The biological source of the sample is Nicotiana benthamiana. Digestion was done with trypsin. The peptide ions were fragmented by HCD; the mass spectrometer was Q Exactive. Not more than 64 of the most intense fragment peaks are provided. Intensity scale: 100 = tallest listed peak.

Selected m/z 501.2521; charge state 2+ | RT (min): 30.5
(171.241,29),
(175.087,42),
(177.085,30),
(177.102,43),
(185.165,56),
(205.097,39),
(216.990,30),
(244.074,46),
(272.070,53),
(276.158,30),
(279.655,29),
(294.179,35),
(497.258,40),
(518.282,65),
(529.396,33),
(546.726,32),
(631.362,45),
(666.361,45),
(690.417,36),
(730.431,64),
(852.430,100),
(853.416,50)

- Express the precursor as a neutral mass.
  Applying (m/z − 1.00728) × 2 yields 1000.490 Da.

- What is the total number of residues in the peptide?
  It contains 8 residues.

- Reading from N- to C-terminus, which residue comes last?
  Lysine, written K.

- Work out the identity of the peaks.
  y2 +EK: 276.158
y4 +EL: 518.282
y5 +L: 631.362
y6 +V: 730.431
b2 +[-17.0265]-QC[+57.0215]: 272.070
a2: 244.074

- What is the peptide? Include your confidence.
  [-17.0265]-QC[+57.0215]VLELEK (0.99)

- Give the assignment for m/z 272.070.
  m/z 272.070 represents b2, namely the first 2 residues (QC), charge 1+.

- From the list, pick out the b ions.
  b2.